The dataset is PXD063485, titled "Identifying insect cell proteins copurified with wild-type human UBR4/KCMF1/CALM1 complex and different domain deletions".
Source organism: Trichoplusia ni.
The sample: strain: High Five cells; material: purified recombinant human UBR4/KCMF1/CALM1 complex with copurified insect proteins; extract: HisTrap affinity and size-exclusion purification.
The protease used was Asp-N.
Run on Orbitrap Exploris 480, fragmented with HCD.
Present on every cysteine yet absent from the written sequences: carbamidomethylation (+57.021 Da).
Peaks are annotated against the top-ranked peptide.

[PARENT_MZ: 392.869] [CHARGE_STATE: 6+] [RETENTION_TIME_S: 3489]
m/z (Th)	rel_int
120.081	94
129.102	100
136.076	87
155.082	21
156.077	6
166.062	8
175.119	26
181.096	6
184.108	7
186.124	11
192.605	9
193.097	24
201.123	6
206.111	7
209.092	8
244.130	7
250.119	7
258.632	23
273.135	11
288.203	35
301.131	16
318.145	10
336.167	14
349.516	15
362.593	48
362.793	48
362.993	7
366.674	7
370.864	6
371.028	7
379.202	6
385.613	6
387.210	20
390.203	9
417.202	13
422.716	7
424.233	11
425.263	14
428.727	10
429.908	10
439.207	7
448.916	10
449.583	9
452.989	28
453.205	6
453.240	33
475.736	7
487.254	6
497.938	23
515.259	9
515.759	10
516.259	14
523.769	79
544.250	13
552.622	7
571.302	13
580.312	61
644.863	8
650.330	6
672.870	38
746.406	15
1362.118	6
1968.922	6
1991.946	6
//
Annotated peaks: y1 +R 175.119, y2 +L 288.203, y3 +H 425.263, y8(2+) 523.769, y8(3+) 349.516, y9(2+) +L 580.312, y9(3+) 387.210, y10(3+) +K 429.908, y11(2+) +G 672.870, y11(3+) 448.916, y12(2+) +F 746.406, y12(3+) 497.938, y14(3+) +GY 571.302, b2 +DK 244.130, b4 +YH 544.250, y8-NH3(2+) 515.259, a3 379.202, a4 516.259, int. PG 155.082, int. GK 186.124, int. YH-CO 273.135, int. YH 301.131, int. PGY 318.145, int. PGYFGK 650.330, imm(F) 120.081, imm(Y) 136.076, y8-NH3(2+) 13C 515.759
ID: DKYHPGYFGKLGMRNYHLR 0.99
Molecular formula: C108H158N32O26S; Share of listed intensity explained: 56%; Cleavages seen: 11 of 18; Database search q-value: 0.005; Protein: Large ribosomal subunit protein uL15 (LOC113508582, A0A7E5X521); Taxon: Trichoplusia ni; Peptide ends: one end was not made by the enzyme; Stretches of unproven order: D1-K2, Y3-H4, G6-Y7, G12-Y16